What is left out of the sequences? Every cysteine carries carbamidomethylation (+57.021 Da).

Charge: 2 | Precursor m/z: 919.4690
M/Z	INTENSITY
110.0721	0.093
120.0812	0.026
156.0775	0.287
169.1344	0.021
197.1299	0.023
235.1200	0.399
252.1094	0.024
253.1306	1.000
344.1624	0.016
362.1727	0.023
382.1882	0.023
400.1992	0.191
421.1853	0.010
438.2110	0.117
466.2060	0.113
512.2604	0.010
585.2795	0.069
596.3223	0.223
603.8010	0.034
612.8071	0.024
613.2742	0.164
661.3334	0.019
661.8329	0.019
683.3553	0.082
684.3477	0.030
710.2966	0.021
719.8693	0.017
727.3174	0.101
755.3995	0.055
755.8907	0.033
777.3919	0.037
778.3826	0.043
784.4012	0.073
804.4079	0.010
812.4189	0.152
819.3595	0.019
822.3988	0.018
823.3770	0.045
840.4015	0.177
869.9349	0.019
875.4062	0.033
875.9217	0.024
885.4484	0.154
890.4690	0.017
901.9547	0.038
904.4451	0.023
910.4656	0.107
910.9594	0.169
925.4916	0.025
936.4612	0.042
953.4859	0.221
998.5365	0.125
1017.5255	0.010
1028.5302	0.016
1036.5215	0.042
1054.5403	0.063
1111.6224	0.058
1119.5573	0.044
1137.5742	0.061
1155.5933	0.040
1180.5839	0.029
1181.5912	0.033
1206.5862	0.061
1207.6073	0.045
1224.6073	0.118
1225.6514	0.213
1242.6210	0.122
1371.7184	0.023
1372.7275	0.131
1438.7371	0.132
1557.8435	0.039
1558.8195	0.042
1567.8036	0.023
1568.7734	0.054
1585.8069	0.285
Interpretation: VDNHFNLLTTSPVFPH, 99%
Mods: none | Mass error: +4.1 ppm | Share of listed intensity explained: 89% | Bond coverage: 14 of 15 | Order taken from the database: P12-V13
Fragment assignments:
253.1306 → y2
235.1200 → y2-H2O
156.0775 → y1
1585.8069 → b14
596.3223 → y5
953.4859 → b8
1225.6514 → y11
400.1992 → y3
840.4015 → b7
910.9594 → prec-NH3^2
613.2742 → b5
885.4484 → y8
812.4189 → y14^2
1438.7371 → b13
1372.7275 → y12
998.5365 → y9
1242.6210 → b11
1224.6073 → b11-H2O
438.2110 → a4
466.2060 → b4
910.4656 → prec-H2O^2
727.3174 → b6
110.0721 → imm(H)
683.3553 → y6
784.4012 → y7
585.2795 → a5
1054.5403 → b9
1137.5742 → b10-H2O
1111.6224 → y10
755.3995 → y13^2
1568.7734 → b14-NH3
823.3770 → b7-NH3
936.4612 → b8-NH3
1036.5215 → b9-H2O
1155.5933 → b10
120.0812 → imm(F)
925.4916 → a8
252.1094 → NH internal
612.8071 → b11-H2O^2
197.1299 → PV internal
382.1882 → y3-H2O
1567.8036 → b14-H2O
710.2966 → b6-NH3
169.1344 → PV-CO internal
869.9349 → y15^2
661.8329 → b12-H2O^2 iso1
661.3334 → b12-H2O^2
822.3988 → b7-H2O
719.8693 → b13^2
512.2604 → HFNL internal

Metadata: Source organism: Homo sapiens. Ions fragmented via HCD.